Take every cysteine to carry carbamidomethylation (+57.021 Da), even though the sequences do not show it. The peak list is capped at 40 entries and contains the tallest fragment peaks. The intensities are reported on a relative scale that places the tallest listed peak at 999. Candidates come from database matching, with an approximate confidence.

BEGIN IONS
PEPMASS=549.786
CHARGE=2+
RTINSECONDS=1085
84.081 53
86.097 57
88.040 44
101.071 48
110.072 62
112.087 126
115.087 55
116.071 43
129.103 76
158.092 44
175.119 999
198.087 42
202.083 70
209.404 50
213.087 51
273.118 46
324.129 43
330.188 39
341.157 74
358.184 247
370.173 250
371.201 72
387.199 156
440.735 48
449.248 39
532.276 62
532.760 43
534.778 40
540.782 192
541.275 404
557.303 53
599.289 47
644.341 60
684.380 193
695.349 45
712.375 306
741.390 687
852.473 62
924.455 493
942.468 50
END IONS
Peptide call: SNRPSGIPDR
How sure: near certain, 99%
Mods: none; Chemical formula: C44H75N17O16; Calculated mass: 1097.5578 Da; Share of listed intensity explained: 87%; Bonds covered: 7 of 9; Stretches of unproven order: S1-N2, P8-D9
Annotated peaks: 86.097: imm L/I; 88.040: imm D; 112.087: imm R-NH3; 158.092: y1-NH3; 175.119: y1; 202.083: b2; 213.087: int. PD; 273.118: y2-NH3; 330.188: a3; 341.157: b3-NH3; 358.184: b3; 370.173: y3-NH3; 371.201: y7 2+; 387.199: y3; 440.735: y8-NH3 2+; 449.248: y8 2+; 540.782: precursor-H2O 2+; 541.275: precursor-NH3 2+; 557.303: y5; 599.289: b6; 644.341: y6; 684.380: a7; 695.349: b7-NH3; 712.375: b7; 741.390: y7; 924.455: b9

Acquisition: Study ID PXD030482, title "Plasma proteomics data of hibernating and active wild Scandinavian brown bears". The sample under study is from Ursus arctos arctos. Sample details: material: blood plasma (EDTA); extract: 50K MWCO filter permeate. enzyme=trypsin. These are HCD spectra acquired on Q Exactive HF.